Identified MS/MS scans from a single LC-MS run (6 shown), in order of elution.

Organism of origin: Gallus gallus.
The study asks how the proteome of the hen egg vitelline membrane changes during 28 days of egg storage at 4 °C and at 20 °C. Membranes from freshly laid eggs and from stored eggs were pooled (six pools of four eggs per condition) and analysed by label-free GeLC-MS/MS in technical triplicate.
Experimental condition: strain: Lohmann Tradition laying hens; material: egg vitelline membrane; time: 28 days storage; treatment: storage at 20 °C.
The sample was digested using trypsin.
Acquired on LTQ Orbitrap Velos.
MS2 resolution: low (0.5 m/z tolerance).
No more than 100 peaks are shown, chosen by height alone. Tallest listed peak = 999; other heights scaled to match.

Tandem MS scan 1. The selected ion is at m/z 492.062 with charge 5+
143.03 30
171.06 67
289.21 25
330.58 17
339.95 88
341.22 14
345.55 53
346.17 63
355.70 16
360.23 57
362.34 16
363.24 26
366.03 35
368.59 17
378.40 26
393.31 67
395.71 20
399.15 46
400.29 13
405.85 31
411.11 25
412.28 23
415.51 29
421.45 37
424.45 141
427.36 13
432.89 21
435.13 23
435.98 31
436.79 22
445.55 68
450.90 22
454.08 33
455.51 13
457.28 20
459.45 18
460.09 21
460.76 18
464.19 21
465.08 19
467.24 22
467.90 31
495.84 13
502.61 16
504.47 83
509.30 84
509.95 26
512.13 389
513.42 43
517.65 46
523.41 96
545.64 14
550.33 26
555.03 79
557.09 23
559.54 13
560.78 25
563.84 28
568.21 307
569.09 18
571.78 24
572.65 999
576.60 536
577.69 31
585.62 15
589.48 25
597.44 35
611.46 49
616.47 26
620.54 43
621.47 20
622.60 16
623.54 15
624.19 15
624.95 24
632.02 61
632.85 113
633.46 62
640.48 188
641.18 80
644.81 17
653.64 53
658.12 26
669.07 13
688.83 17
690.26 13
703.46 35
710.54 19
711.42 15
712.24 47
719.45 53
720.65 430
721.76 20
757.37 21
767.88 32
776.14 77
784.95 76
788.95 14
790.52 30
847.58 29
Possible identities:
* AVAGSHPVAVQC(cam)QEAQLVVTVHR, 99%
Residues the ladder does not order: A1-V2, A3-V8, V10-Q11, E14-V18, T20-R23
Interpreted peaks:
171.06  b2
509.30  b11²⁺
512.13  y4
523.41  b6 or y13³⁺
576.60  y10²⁺
611.46  y5
640.48  y11²⁺
719.45  b8
720.65  y12²⁺
790.52  b9

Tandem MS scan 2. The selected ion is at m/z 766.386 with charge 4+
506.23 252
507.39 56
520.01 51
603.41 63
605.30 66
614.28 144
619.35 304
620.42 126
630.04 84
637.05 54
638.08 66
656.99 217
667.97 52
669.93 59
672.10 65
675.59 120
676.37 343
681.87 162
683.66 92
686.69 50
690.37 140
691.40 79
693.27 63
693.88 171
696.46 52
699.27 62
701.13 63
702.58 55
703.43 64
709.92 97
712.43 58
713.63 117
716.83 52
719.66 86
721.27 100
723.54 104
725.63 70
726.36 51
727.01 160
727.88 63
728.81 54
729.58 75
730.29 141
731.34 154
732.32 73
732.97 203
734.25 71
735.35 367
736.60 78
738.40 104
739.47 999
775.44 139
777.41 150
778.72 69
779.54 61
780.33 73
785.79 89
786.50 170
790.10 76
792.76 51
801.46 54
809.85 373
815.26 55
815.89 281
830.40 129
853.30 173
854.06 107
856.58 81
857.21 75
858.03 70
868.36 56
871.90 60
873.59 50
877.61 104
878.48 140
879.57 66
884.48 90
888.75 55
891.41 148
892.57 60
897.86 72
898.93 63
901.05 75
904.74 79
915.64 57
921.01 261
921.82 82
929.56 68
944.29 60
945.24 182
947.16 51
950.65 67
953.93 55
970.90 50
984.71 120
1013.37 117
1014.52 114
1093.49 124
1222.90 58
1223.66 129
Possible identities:
* C(cam)AIIKTSLGKVTLYYQQGC(cam)TSALNC(cam)GR, 99%
Residues the ladder does not order: C1-Y15, N24-R27
Interpreted peaks:
506.23  y4
507.39  y4 iso1
619.35  y5
620.42  y5 iso1
690.37  y6
691.40  y6 iso1
777.41  y7
856.58  b15²⁺
878.48  y8
879.57  y8 iso1
984.71  b17²⁺
1013.37  b18²⁺
1223.66  y11

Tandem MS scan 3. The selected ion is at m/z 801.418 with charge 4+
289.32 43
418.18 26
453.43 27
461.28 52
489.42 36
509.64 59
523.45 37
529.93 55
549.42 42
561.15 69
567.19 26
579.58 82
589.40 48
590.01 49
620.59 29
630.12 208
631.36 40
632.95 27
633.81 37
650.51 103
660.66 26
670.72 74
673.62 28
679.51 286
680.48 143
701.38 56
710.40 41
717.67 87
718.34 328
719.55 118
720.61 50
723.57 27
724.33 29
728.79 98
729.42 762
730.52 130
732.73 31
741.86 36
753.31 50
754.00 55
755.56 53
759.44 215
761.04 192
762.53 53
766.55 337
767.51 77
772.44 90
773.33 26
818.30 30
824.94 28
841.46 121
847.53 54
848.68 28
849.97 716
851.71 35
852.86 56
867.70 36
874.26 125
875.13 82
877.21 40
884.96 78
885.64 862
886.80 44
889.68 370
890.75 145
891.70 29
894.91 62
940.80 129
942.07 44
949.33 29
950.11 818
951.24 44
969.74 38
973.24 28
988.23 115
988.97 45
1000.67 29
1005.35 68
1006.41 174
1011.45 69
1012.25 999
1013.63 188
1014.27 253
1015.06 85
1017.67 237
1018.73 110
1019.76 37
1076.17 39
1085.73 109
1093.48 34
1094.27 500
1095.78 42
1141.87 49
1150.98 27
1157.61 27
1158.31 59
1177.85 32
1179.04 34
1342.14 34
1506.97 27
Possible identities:
* AVAGSHPVAVQC(cam)QEAQLVVTVHRDLFGTGR, 99%
Residues the ladder does not order: A1-A3, G4-H6, V8-V10, Q13-A15, Q16-L17, V21-H22, R23-D24, L25-R30
Interpreted peaks:
523.45  b6
579.58  y10²⁺
620.59  b7
630.12  y11²⁺
650.51  y6
679.51  y12²⁺
772.44  b9-H2O or y20³⁺
849.97  y15²⁺
874.26  b17²⁺
889.68  b10
890.75  b10 iso1
940.80  y17-H2O²⁺
973.24  b19²⁺
988.23  y27³⁺
1000.67  b11-NH3
1013.63  y18²⁺
1017.67  b11
1018.73  b11 iso1
1141.87  b22²⁺
1177.85  b12

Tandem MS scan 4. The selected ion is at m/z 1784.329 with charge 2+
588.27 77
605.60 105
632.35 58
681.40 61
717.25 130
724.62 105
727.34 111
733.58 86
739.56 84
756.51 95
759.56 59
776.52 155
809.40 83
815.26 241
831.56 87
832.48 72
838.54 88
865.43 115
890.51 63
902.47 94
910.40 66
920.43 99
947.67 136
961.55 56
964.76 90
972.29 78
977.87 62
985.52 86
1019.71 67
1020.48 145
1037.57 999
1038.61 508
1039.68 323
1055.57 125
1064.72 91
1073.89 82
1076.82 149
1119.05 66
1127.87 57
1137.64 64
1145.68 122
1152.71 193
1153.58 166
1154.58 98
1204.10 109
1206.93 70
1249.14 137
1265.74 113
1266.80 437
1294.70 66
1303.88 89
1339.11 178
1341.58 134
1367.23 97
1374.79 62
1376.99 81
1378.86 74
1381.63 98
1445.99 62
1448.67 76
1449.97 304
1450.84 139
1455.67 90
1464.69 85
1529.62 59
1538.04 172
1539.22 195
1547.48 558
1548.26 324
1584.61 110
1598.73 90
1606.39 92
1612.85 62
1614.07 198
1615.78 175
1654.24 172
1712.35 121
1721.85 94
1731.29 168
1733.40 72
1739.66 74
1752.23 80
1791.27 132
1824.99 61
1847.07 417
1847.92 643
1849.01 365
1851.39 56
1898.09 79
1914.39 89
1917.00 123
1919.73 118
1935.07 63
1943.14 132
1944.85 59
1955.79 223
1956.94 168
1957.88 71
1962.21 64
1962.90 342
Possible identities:
* LFVDSC(cam)VAALSPDGDSSPHYAIIDFNGC(cam)LVDGR, 90%
Residues the ladder does not order: L1-D4, S5-A8, A9-L10, S11-S17, P18-H19, G27-R33
Interpreted peaks:
759.56  y7-NH3
776.52  y7
890.51  y8
1019.71  y9-H2O
1037.57  y9
1038.61  y9 iso1
1076.82  b10
1145.68  b11-H2O
1152.71  y10
1153.58  y10 iso1
1265.74  y11
1339.11  y25²⁺
1378.86  y12
1449.97  y13
1450.84  y13 iso1
1547.48  y29²⁺
1612.85  y14
1721.85  b17
1847.07  y16
1917.00  y17-NH3

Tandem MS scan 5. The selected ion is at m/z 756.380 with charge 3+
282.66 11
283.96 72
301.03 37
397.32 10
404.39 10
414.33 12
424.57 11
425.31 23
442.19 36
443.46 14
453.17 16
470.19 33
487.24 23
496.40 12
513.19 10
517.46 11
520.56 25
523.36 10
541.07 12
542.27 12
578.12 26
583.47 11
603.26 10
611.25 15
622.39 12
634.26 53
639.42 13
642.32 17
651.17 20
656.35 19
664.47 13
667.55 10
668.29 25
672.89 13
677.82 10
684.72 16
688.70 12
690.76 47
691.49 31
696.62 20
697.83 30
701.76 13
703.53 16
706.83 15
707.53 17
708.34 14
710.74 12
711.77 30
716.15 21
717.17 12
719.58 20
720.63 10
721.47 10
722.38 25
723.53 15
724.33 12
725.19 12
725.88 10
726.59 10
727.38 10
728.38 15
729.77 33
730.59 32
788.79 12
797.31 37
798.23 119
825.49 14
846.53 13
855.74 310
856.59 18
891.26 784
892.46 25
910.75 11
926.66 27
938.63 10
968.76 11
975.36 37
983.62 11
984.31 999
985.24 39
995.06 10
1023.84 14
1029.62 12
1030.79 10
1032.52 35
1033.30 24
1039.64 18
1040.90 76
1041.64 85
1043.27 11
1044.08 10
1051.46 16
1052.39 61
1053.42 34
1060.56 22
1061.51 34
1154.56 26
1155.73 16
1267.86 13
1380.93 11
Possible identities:
* WNWADTLLLDLEETYKEK, 99%
Residues the ladder does not order: T6-L7, D10-E12, T14-K18
Interpreted peaks:
301.03  b2
470.19  b3-NH3
487.24  b3
634.26  y10²⁺
668.29  y5
690.76  y11²⁺
797.31  y6
798.23  y13²⁺
855.74  y14²⁺
891.26  y15²⁺
984.31  y16²⁺
1040.90  y17²⁺
1154.56  y9
1155.73  y9 iso1

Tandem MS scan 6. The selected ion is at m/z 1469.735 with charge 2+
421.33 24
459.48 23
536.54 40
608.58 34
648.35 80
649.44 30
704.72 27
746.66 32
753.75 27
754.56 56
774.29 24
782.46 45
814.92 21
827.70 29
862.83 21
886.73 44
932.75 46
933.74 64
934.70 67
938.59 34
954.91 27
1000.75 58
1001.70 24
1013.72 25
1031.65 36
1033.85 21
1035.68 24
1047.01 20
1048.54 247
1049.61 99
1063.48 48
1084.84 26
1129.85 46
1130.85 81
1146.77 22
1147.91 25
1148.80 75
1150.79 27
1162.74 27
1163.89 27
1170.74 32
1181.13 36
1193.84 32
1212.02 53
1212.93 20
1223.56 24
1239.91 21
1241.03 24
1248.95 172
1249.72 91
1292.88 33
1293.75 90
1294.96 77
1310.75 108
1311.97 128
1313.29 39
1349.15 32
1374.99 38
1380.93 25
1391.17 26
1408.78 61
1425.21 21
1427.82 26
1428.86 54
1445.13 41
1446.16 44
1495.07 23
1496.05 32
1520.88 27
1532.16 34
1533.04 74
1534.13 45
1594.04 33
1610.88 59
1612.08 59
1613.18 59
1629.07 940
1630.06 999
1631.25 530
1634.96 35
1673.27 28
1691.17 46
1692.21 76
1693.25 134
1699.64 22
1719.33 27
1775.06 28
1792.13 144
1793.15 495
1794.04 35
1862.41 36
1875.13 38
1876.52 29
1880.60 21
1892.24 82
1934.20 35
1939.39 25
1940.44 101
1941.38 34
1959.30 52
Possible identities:
* ATLVC(cam)LINDFYPSPVTVDWVIDGSTR, 90%
Residues the ladder does not order: A1-D9, F10-Y11, P12-S13, P14-V15, T16-V17, W19-V20, I21-R26
Interpreted peaks:
648.35  y6
649.44  y6 iso1
753.75  b7-H2O
933.74  y8
1000.75  b9
1001.70  b9 iso1
1031.65  y9-NH3
1048.54  y9
1049.61  y9 iso1
1130.85  b10-NH3 or y10-NH3
1248.95  y11
1292.88  b11-H2O
1293.75  b11-NH3
1310.75  b11
1495.07  b13
1629.07  y15
1630.06  y15 iso1
1691.17  b15
1792.13  y16 or b16